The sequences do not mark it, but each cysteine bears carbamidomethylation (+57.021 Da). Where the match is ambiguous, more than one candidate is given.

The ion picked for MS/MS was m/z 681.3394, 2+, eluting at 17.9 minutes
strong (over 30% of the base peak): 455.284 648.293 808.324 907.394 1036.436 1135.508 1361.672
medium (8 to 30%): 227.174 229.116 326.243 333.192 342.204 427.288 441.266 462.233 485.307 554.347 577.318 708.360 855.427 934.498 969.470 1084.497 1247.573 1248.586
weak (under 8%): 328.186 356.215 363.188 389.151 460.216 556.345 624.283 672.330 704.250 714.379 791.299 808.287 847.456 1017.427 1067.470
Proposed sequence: LLVEVCGEEWK, 0.99
Elemental formula: C61H96N14O19S | Mass error: -4.0 ppm | Matched intensity: 77% | Bonds covered: 8 of 10 | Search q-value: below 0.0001 | Protein's organism: Saccharomyces cerevisiae | Order taken from the database: G7-E8, W10-K11
Ions assigned: y9 (1135.508), y6 (808.324), precursor (1361.672), y8 (1036.436), y7 (907.394), y5 (648.293), b4 (455.284), b3 (326.243), b2 (227.174), y10 (1248.586), y2 (333.192), internal-LVEV (441.266), y3 (462.233), b5 (554.347), a4 (427.288), internal-VE (229.116), precursor-H2O²⁺ (672.330), b6 (714.379), y6-NH3 (791.299), internal-VEV (328.186)
Probable second peptide in the scan: LYDNFMTISEK/2 at m/z 680.82, with y3 (363.188), y5 (577.318), y6 (708.360), y7 (855.427), y8 (969.470), y9 (1084.497)

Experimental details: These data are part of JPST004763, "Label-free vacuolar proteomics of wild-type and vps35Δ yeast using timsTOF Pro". The biological material was derived from Saccharomyces cerevisiae. The digesting enzyme was trypsin. MS/MS acquired on timsTOF Pro.